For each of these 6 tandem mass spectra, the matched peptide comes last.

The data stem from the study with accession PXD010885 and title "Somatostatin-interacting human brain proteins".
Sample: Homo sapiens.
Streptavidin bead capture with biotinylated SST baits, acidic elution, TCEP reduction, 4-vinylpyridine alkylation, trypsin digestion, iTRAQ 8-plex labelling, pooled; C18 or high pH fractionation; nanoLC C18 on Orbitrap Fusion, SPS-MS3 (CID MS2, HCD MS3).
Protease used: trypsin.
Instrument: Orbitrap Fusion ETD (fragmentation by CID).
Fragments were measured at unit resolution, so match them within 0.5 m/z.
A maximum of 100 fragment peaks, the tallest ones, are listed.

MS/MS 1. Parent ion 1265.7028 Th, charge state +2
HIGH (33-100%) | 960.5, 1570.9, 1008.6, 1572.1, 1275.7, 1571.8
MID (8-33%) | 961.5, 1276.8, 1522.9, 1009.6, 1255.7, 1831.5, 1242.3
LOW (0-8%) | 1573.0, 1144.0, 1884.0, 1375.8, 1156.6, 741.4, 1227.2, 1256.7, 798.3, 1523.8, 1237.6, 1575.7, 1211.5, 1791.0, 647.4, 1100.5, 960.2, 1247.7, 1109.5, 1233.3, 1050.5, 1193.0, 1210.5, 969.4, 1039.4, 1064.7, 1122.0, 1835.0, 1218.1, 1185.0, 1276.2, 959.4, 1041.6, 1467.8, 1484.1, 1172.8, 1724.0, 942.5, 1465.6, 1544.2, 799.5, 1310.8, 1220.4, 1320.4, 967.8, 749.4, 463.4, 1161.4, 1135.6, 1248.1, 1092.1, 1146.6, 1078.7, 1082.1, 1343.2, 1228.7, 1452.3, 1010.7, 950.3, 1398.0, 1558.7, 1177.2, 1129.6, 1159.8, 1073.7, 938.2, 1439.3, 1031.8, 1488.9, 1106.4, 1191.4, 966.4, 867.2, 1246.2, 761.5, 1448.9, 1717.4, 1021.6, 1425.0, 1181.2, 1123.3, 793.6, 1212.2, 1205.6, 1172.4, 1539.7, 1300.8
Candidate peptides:
1. [+304.2054]-ASPSPTDPVVPAVPIGPPPAGFR - highly likely, 90%
Fragment ions: 741.4 [y7] | 1008.6 [y10] | 1275.7 [y13] | 1570.9 [y16] | 1884.0 [y19] | 463.4 [b2] | 647.4 [b4] | 960.5 [b7] | 1156.6 [b9] | 1255.7 [b10] | 1522.9 [b13] | 1039.4 [b8-H2O] | 1237.6 [b10-H2O] | 961.5 [b7 13C] | 1009.6 [y10 13C] | 1523.8 [b13 13C] | 1571.8 [y16 13C]

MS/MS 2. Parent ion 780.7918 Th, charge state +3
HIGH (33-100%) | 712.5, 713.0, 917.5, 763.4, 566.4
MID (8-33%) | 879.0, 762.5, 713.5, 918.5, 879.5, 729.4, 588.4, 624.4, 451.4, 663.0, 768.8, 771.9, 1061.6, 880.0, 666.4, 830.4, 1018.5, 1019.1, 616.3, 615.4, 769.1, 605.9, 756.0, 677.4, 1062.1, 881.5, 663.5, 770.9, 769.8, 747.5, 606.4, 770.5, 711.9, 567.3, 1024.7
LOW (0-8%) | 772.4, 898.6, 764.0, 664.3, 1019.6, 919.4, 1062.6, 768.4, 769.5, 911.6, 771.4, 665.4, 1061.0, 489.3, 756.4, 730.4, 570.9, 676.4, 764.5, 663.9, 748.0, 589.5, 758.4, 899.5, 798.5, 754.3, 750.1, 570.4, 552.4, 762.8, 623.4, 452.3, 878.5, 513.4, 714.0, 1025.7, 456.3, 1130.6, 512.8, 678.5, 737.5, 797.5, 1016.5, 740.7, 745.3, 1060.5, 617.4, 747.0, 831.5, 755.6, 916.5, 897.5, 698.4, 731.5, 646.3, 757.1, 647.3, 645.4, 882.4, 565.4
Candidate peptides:
1. [+304.2054]-AIVPILLDANVSTYDK[+304.2054] - almost certain, 99%
Fragment ions: 451.4 [y1] | 566.4 [y2] | 729.4 [y3] | 830.4 [y4] | 917.5 [y5] | 1016.5 [y6] | 1130.6 [y7] | 771.9 [y11++] | 489.3 [b2] | 588.4 [b3] | 798.5 [b5] | 911.6 [b6] | 1024.7 [b7] | 605.9 [b9++] | 663.0 [b10++] | 712.5 [b11++] | 756.0 [b12++] | 879.0 [b14-H2O++] | 770.5 [a5] | 452.3 [y1 13C] | 567.3 [y2 13C] | 589.5 [b3 13C] | 730.4 [y3 13C] | 831.5 [y4 13C] | 918.5 [y5 13C] | 1025.7 [b7 13C]

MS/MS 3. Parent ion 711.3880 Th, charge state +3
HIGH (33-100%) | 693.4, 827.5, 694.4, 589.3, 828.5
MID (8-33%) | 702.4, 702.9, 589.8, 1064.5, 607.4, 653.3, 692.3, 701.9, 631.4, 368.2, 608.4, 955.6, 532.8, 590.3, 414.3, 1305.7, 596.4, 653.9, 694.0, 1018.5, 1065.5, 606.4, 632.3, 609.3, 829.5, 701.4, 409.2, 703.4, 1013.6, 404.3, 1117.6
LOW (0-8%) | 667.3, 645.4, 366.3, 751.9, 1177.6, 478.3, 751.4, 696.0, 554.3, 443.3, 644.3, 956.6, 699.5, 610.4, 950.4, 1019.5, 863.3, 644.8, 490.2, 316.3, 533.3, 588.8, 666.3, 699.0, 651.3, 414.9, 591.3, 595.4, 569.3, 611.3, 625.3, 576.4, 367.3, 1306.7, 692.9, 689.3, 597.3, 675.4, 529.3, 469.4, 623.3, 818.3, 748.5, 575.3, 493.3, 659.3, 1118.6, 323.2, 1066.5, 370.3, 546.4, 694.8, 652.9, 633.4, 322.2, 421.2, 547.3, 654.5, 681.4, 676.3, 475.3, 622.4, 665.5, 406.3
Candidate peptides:
1. [+304.2054]-TYYMSGGLQPVPIVFR - almost certain, 99%
Fragment ions: 322.2 [y2] | 421.2 [y3] | 631.4 [y5] | 827.5 [y7] | 414.3 [y7++] | 955.6 [y8] | 478.3 [y8++] | 701.4 [y13++] | 406.3 [b1] | 569.3 [b2] | 950.4 [b5] | 1064.5 [b7] | 532.8 [b7++] | 1177.6 [b8] | 589.3 [b8++] | 1305.7 [b9] | 653.3 [b9++] | 701.9 [b10++] | 751.4 [b11++] | 404.3 [y3-NH3] | 632.3 [y5 13C] | 828.5 [y7 13C] | 956.6 [y8 13C] | 1065.5 [b7 13C] | 1306.7 [b9 13C]

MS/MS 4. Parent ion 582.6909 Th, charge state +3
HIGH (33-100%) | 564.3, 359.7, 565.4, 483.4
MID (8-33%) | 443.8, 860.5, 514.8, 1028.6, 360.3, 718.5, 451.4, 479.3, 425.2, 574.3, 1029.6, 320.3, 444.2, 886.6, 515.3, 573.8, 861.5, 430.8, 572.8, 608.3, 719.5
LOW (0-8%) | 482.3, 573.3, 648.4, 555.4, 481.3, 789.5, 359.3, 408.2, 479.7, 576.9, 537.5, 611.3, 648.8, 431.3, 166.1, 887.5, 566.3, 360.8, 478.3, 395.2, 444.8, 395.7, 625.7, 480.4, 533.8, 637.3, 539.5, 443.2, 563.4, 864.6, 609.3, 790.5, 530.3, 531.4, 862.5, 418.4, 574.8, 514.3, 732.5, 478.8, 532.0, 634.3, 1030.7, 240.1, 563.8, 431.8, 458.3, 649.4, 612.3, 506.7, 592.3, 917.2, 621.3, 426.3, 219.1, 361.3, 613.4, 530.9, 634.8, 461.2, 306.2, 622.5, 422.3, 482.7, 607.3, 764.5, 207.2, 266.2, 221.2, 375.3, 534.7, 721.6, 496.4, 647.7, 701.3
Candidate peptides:
1. [+304.2054]-IIEEAPAPGIK[+304.2054] - almost certain, 99%
Fragment ions: 451.4 [y1] | 564.3 [y2] | 718.5 [y4] | 359.7 [y4++] | 886.6 [y6] | 443.8 [y6++] | 608.3 [y9++] | 418.4 [b1] | 860.5 [b5] | 430.8 [b5++] | 1028.6 [b7] | 514.8 [b7++] | 563.4 [b8++] | 648.4 [b10++] | 479.3 [y7++ or b6++] | 565.4 [y2 13C] | 719.5 [y4 13C] | 861.5 [b5 13C] | 887.5 [y6 13C] | 1029.6 [b7 13C]

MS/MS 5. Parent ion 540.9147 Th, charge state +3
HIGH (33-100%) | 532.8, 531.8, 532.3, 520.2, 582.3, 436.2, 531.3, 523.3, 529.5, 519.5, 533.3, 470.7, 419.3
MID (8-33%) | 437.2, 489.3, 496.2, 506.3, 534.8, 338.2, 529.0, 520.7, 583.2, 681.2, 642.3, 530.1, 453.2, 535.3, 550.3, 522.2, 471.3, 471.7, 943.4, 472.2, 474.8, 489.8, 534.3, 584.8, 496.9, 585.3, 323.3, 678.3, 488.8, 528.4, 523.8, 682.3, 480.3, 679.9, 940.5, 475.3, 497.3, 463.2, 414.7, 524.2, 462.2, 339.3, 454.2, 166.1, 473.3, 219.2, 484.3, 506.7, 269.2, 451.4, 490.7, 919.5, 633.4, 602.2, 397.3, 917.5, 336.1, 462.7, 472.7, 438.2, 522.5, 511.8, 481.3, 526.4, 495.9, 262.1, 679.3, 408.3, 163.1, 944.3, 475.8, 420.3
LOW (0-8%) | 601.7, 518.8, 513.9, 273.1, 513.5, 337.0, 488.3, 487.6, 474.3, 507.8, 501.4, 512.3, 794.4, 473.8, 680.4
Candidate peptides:
1. [+304.2054]-NMQDM[+15.9949]VEDYR - almost certain, 99%
Fragment ions: 338.2 [y2] | 453.2 [y3] | 582.3 [y4] | 681.2 [y5] | 414.7 [y6++] | 943.4 [y7] | 601.7 [y9++] | 419.3 [b1] | 550.3 [b2] | 678.3 [b3] | 940.5 [b5] | 470.7 [b5++] | 520.2 [b6++] | 584.8 [b7++] | 642.3 [b8++] | 532.3 [b2-H2O] | 420.3 [b1 13C] | 583.2 [y4 13C] | 679.3 [b3 13C] | 682.3 [y5 13C] | 944.3 [y7 13C]

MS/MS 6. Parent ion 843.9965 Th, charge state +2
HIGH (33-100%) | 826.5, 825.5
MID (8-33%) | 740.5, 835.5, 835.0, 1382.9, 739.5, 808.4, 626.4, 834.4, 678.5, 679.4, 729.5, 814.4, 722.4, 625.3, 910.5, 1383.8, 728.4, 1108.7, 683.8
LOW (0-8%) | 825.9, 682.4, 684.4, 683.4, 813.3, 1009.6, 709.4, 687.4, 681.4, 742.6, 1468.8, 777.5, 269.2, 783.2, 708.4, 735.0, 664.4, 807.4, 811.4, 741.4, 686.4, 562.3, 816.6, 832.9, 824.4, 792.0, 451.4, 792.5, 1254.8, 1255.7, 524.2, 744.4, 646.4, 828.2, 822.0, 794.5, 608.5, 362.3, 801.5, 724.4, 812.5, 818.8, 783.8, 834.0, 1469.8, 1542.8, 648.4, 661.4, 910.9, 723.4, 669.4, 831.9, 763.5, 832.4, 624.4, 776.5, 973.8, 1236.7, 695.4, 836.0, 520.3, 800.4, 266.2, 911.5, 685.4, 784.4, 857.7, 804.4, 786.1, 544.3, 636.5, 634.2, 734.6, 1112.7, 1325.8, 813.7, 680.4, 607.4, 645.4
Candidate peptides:
1. [+304.2054]-GASGSFVVVQK[+304.2054] - highly likely, 90%
Fragment ions: 451.4 [y1] | 678.5 [y3] | 777.5 [y4] | 1254.8 [y9] | 1325.8 [y10] | 362.3 [b1] | 520.3 [b3] | 664.4 [b5] | 811.4 [b6] | 910.5 [b7] | 1009.6 [b8] | 1108.7 [b9] | 562.3 [y2-NH3] | 661.4 [y3-NH3] | 646.4 [b5-H2O] | 835.0 [parent-H2O++] | 1255.7 [y9 13C]